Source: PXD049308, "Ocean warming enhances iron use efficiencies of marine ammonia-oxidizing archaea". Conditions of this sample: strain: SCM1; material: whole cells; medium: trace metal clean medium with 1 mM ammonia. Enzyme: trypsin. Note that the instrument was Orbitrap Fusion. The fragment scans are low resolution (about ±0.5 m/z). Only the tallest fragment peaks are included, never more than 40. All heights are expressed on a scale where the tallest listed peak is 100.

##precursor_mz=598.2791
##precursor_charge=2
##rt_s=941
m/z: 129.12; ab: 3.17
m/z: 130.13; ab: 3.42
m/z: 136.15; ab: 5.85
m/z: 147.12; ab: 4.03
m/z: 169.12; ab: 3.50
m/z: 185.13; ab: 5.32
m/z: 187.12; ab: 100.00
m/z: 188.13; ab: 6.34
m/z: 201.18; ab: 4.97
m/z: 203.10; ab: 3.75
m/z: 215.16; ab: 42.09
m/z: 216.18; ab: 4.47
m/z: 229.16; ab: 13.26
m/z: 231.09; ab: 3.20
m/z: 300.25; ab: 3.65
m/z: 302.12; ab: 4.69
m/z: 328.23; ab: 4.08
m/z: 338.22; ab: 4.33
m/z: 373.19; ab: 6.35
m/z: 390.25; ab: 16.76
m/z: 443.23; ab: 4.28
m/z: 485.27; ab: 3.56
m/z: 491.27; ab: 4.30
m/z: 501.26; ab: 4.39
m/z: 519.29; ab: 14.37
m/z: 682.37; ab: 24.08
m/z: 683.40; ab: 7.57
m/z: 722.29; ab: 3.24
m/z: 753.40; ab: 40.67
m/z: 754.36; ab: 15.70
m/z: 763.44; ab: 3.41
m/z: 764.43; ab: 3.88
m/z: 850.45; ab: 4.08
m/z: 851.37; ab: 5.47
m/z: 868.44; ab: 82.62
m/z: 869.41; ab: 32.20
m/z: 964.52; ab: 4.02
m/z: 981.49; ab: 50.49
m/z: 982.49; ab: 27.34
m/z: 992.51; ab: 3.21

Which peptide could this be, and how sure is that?
* DVIDAYENEK, 0.99

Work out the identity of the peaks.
{"147.12": "y1+", "390.25": "y3+", "519.29": "y4+", "682.37": "y5+", "753.40": "y6+", "868.44": "y7+", "981.49": "y8+", "491.27": "y8++", "215.16": "b2+", "328.23": "b3+", "443.23": "b4+", "129.12": "y1-H2O+", "130.13": "y1-NH3+", "373.19": "y3-NH3+", "501.26": "y4-H2O+", "850.45": "y7-H2O+", "851.37": "y7-NH3+", "964.52": "y8-NH3+", "187.12": "a2+", "300.25": "a3+", "136.15": "Y immonium", "683.40": "y5+ 13C", "754.36": "y6+ 13C", "869.41": "y7+ 13C", "982.49": "y8+ 13C"}